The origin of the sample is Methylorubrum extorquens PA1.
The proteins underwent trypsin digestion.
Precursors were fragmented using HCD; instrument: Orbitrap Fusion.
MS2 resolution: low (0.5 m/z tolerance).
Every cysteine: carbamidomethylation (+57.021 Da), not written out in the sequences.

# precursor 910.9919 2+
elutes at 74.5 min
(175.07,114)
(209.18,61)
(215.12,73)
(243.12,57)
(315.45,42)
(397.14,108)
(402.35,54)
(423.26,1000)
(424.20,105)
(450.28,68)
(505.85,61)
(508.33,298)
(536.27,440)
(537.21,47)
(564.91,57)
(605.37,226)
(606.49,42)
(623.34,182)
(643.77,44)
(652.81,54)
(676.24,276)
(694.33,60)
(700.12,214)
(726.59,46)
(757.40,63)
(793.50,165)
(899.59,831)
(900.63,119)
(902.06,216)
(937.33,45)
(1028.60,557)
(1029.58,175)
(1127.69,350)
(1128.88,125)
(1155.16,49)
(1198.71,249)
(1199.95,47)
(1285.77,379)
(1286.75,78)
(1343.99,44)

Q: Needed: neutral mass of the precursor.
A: By the relation M = (m/z − 1.00728) × 2, M is 1819.969 Da.

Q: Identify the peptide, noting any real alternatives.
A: [Gln->pyro-Glu]-QPVDISAVEPASEIVKR (prob. 99%)

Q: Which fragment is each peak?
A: b4 = 423.26; y8 = 899.59; y9 = 1028.60; b5 = 536.27; y12 = 1285.77; y10 = 1127.69; a5 = 508.33; b7-H2O = 676.24; y11 = 1198.71; b6-H2O = 605.37; prec-H2O^2 = 902.06; y13^2 = 700.12; b6 = 623.34; y9 iso1 = 1029.58; b8 = 793.50; y10 iso1 = 1128.88; y8 iso1 = 900.63; y1 = 175.07; b4 iso1 = 424.20; y12 iso1 = 1286.75; y8^2 = 450.28; y14^2 = 757.40; y9-H2O^2 = 505.85; b2 = 209.18; b7 = 694.33; y3 = 402.35; b5 iso1 = 537.21; b6-H2O iso1 = 606.49

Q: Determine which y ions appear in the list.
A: y1, y3, y8, y9, y10, y11, y12, y13 and y14.